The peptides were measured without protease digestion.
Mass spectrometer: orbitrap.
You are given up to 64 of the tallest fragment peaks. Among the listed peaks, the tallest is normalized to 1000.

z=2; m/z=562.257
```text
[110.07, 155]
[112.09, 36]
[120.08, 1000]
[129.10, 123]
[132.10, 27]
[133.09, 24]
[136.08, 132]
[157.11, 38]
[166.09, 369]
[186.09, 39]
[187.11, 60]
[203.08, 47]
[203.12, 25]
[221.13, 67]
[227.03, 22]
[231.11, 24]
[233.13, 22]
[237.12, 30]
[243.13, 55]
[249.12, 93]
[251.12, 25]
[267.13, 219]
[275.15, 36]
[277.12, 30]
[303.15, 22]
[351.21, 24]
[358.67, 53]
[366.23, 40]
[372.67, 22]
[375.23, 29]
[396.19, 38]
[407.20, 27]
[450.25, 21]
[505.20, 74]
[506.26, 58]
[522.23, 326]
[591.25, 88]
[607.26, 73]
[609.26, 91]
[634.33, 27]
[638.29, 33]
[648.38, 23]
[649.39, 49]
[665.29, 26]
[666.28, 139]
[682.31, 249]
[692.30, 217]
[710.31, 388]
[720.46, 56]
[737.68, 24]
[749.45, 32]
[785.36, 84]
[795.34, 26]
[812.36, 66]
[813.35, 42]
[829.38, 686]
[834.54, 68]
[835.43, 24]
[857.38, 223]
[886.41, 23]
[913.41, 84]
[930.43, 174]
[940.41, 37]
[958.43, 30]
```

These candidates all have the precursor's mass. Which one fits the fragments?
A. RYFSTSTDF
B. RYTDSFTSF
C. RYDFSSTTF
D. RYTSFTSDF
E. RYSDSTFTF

Choice E, RYSDSTFTF.

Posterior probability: 99%
Assigned peaks:
* 166.09 = y1
* 267.13 = y2
* 407.20 = b3
* 522.23 = b4
* 609.26 = b5
* 710.31 = b6
* 857.38 = b7
* 958.43 = b8
* 249.12 = y2-H2O
* 396.19 = y3-H2O
* 303.15 = b2-NH3
* 505.20 = b4-NH3
* 591.25 = b5-H2O
* 692.30 = b6-H2O
* 940.41 = b8-H2O
* 682.31 = a6
* 829.38 = a7
* 930.43 = a8
* 112.09 = imm(R-NH3)
* 120.08 = imm(F)
* 136.08 = imm(Y)